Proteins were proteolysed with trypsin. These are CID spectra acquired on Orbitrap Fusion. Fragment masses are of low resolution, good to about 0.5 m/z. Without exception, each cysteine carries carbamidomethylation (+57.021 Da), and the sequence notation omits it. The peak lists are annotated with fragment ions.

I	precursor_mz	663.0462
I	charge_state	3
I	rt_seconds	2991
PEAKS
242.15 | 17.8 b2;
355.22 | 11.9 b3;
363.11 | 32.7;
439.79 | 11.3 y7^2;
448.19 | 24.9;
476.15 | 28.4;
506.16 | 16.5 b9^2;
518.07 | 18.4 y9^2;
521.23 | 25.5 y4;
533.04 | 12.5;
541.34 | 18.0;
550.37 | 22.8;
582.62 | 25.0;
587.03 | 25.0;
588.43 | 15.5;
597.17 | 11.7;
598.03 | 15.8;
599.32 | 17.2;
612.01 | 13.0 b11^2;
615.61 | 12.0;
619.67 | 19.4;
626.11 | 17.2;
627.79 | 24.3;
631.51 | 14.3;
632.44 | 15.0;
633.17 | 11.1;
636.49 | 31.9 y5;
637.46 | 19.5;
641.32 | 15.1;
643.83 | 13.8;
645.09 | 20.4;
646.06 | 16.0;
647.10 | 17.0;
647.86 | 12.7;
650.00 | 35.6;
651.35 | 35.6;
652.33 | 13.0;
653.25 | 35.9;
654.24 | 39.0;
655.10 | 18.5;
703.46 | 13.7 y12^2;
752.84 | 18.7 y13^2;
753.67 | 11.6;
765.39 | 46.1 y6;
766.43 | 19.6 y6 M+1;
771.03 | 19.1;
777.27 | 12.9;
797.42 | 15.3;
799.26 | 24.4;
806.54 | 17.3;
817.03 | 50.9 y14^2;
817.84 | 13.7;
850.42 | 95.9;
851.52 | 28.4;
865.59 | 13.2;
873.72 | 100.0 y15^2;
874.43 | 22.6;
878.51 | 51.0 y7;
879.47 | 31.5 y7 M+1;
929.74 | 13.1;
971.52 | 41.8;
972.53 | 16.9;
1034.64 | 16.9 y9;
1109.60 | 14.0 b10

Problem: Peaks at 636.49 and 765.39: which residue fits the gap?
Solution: Gap of 128.90 observed, consistent with residue mass 129.04 for glutamate (E).

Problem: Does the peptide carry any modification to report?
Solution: Nope.

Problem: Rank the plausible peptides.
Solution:
  LQIKVNEQGVIEDARFK, probability 0.99

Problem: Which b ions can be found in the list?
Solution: b2, b3, b9, b10 and b11.